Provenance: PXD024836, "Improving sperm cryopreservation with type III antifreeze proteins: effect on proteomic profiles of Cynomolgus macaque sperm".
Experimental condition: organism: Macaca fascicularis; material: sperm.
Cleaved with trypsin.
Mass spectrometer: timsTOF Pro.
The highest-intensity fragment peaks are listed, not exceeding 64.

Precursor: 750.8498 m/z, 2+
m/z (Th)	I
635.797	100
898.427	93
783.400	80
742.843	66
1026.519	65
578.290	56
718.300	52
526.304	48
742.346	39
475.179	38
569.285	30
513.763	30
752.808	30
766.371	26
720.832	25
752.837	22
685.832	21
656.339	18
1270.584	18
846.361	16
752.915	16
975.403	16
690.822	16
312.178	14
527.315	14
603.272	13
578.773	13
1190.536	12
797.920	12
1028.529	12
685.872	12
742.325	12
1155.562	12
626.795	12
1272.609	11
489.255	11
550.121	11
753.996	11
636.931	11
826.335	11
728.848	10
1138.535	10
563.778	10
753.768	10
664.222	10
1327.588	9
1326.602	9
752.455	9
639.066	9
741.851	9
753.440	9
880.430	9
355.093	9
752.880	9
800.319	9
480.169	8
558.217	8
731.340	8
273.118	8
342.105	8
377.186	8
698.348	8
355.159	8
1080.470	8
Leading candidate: MVDEKDQETLHR, 0.99
Calculated mass: 1499.7038 Da
Neutral mass: 1499.685 Da
Peak identities:
y(2)	312.178
b(4)	475.179
y(8)++	513.763
y(4)	526.304
y(9)-H2O++	569.285
y(9)++	578.290
b(5)	603.272
y(10)-H2O++	626.795
y(10)++	635.797
b(6)	718.300
prec-H2O++	741.851
prec-NH3++	742.346
prec-NH3++ isotope	742.843
y(6)-NH3	766.371
y(6)	783.400
b(7)	846.361
y(7)-H2O	880.430
y(7)	898.427
b(8)	975.403
y(8)	1026.519
y(9)-NH3	1138.535
y(9)	1155.562
y(10)	1270.584
b(11)	1326.602